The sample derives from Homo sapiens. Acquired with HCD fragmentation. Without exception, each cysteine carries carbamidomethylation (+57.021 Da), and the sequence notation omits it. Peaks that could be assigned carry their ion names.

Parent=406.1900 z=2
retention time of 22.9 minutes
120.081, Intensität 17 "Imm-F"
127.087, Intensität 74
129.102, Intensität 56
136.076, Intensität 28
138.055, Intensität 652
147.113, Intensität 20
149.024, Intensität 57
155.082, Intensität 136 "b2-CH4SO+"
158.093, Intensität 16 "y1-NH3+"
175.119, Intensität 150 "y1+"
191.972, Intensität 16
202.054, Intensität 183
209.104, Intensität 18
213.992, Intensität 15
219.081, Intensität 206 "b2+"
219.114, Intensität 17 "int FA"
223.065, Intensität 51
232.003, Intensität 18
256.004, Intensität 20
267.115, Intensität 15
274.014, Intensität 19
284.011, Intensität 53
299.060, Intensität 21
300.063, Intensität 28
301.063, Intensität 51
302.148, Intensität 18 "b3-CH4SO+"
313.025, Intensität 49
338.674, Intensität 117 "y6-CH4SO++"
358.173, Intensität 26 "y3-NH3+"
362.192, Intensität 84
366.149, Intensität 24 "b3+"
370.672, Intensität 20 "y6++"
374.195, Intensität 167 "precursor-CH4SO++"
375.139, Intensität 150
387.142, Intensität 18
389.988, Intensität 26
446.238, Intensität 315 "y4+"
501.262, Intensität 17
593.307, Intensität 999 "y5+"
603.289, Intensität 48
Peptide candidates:
1. AM(+15.99)FAAER, 0.85
Modifications: oxidation on M2; Theoretical neutral mass: 810.3694 Da; Mass error: -4.9 ppm; Explained intensity: 55%; Backbone bonds with an ion: 4 of 6; Residues the ladder does not order: A4-E6